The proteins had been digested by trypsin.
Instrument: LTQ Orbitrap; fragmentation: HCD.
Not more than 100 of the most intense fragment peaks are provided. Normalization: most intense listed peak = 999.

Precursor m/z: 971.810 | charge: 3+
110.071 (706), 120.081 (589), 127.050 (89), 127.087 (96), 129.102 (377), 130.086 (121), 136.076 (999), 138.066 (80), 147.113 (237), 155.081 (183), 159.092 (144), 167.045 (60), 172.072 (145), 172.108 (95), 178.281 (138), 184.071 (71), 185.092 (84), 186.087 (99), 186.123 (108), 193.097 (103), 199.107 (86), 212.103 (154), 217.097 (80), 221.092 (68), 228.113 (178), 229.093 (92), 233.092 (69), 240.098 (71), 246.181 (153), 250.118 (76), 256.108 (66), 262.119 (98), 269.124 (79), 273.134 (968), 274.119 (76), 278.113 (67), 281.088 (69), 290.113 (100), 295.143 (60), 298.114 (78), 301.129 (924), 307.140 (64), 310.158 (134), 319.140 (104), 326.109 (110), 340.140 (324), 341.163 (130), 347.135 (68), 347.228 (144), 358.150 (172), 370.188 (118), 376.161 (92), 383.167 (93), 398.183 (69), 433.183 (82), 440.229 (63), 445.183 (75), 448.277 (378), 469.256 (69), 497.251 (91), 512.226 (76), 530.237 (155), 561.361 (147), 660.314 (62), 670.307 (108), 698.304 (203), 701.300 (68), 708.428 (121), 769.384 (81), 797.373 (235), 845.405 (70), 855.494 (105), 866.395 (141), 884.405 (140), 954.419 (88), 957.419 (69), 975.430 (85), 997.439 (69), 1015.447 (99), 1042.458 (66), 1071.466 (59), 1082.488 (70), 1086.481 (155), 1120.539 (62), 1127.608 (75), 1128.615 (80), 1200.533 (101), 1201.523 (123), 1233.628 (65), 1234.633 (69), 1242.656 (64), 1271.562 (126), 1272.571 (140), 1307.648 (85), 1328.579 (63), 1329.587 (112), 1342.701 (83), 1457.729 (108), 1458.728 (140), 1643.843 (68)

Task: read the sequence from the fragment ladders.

For precursor m/z 971.810 and charge 3+: neutral mass 2912.408 Da.

Stepping through the y ions from the C-terminus, beginning from water plus a proton (19.018):
y1 147.113: +128.095 = K
y2 246.181: +99.068 = V
y3 347.228: +101.047 = T
y4 448.277: +101.049 = T
y5 561.361: +113.084 = L/I
y6 708.428: +147.067 = F
y7 855.494: +147.066 = F
y? 1127.608: +272.114 = a gap, left open
y? 1342.701: +215.093 = a gap that fits N + T, or Q + S (order open)
y? 1457.729: +115.028 = D
The gap from the last y ion to the whole peptide (MH+) is 1455.69, which corresponds to a gap, left open

b ladder (N-terminus first), start = proton (1.007):
b2 301.129: +300.122 = a gap that fits H + Y, or N + W (order open)
b3 358.150: +57.021 = G
b5 512.226: +154.076 = a gap that fits G + P (order open)
b6 698.304: +186.078 = W
b7 797.373: +99.069 = V
b8 884.405: +87.032 = S
b9 1015.447: +131.042 = M
b10 1086.481: +71.034 = A
b11 1200.533: +114.052 = N
b12 1271.562: +71.029 = A
b13 1328.579: +57.017 = G

Across the two ladders, b 1328.579 to the complement of y 1457.729: 128.11 = K

Partial sequence: (300.122 Da)G(154.076 Da)WVSMANAGKD(215.093 Da)(272.114 Da)FFLTTVK. L stands for leucine or isoleucine, which have the same mass.

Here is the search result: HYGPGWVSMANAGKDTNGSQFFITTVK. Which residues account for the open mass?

300.122 Da is HY, whose residues add up to 300.122.
154.076 Da is PG, whose residues add up to 154.074.
215.093 Da is TN, whose residues add up to 215.091.
272.114 Da is GSQ, whose residues add up to 272.112.
Its calculated mass is 2912.392 Da, and the precursor gives 2912.408.

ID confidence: confident
Marked peaks: Imm-Y 136.08 | a2 273.13 | b2 301.13 | Imm-H 110.07 | Imm-F 120.08 | y4 448.28 | y1-H2O 129.10 | b3-H2O 340.14 | y1 147.11 | b7 797.37 | b6 698.30 | int(GP) 155.08 | b3 358.15 | b10 1086.48 | int(GPG) 212.10 | y2 246.18 | y5 561.36 | int(NG) 172.07 | y3 347.23 | Imm-W 159.09 | b8-H2O 866.40 | b12 iso1 1272.57 | b8 884.41 | y13 iso1 1458.73 | int(PGW) 341.16 | b12 1271.56 | y6 708.43 | y1-NH3 130.09 | int(GK) 186.12 | a6 670.31 | y13 1457.73 | y7 855.49 | int(YG-CO) 193.10 | b11 1200.53 | int(AN) 186.09 | b9 1015.45 | int(GP-CO) 127.09 | y12 1342.70 | y10 iso1 1128.62 | b5 512.23 | y10 1127.61 | int(GPGW) 398.18 | b19-NH3^2+ 957.42 | b9-H2O 997.44 | int(YG) 221.09 | b13 1328.58 | int(PGWV) 440.23 | int(FF) 295.14